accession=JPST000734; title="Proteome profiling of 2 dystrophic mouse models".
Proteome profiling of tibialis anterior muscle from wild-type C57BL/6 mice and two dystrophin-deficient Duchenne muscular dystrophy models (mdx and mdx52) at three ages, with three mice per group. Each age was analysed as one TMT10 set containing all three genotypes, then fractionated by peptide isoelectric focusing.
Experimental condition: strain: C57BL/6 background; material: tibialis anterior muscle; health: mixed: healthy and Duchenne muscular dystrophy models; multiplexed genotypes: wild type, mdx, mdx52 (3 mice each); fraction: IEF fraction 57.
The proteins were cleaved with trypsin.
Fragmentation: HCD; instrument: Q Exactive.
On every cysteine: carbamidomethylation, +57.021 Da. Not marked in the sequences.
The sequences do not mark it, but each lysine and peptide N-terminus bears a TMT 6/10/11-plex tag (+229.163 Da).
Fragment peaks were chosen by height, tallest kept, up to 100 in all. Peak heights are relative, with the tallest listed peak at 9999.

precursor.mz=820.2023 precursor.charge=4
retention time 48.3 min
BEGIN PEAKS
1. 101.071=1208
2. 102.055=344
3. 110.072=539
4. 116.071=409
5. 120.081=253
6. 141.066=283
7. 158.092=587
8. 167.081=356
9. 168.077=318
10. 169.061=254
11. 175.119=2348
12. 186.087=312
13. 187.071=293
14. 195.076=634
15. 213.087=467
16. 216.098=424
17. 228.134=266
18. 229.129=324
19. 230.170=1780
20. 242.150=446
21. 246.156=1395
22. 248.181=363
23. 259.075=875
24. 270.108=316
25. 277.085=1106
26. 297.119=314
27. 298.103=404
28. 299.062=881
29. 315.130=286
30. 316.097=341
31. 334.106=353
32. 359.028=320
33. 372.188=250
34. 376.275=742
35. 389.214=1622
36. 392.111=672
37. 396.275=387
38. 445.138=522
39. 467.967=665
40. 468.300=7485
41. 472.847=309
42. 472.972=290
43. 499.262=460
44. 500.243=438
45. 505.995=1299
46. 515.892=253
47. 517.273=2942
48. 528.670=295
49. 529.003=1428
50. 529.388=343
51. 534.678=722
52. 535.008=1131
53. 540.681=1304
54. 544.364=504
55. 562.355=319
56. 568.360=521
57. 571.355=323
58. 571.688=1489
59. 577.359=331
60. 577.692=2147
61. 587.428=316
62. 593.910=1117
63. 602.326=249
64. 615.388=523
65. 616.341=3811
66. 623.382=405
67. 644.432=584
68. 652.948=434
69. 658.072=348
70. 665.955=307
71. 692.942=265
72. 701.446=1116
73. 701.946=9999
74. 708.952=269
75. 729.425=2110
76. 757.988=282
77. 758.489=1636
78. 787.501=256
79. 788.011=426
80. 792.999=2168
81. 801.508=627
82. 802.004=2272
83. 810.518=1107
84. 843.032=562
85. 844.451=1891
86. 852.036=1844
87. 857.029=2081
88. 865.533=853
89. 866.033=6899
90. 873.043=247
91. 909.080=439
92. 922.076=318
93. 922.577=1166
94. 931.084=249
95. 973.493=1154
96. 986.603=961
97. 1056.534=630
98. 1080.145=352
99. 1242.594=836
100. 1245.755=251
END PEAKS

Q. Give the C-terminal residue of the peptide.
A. Residue: arginine (R).

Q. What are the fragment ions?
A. {"101.07": "Imm-Q", "102.06": "Imm-E", "158.09": "y1-NH3", "169.06": "internal GE-H2O", "175.12": "y1", "186.09": "internal QG", "187.07": "internal GE", "216.10": "internal SQ", "228.13": "internal VQ", "229.13": "y2-NH3", "230.17": "cleaved tag", "242.15": "internal QI", "246.16": "y2", "259.08": "internal EM(ox)-H2O", "277.09": "internal EM(ox)", "297.12": "internal QGE-H2O", "315.13": "internal QGE", "316.10": "internal GEM(ox)-H2O", "334.11": "internal GEM(ox)", "372.19": "y3-NH3", "389.21": "y3", "392.11": "internal M(ox)ED", "396.28": "b4³⁺", "468.30": "b6³⁺", "472.85": "b2²⁺", "499.26": "y4-H2O", "500.24": "y4-NH3", "506.00": "b7³⁺", "517.27": "y4", "529.39": "b3²⁺", "535.01": "b8³⁺", "577.69": "b9³⁺", "587.43": "b1", "593.91": "b4²⁺", "615.39": "b10³⁺", "616.34": "y5", "644.43": "b5²⁺", "658.07": "b11³⁺", "692.94": "b6-H2O²⁺", "701.95": "b6²⁺", "729.43": "y6", "758.49": "b7²⁺", "793.00": "b8-H2O²⁺", "802.00": "b8²⁺", "844.45": "y7", "857.03": "b9-H2O²⁺", "866.03": "b9²⁺", "922.58": "b10²⁺", "973.49": "y8", "986.60": "b11²⁺", "1056.53": "y9-CH4SO", "1242.59": "y11-CH4SO"}

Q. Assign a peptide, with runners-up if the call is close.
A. KKLETDISQIQGEM(ox)EDIVQE(me)AR (prob. 90%)

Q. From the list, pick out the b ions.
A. b1, b2, b3, b4, b5, b6, b7, b8, b9, b10 and b11.

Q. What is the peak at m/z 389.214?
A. m/z 389.214 is identified as y3, representing the last 3 residues (EAR), charge 1+.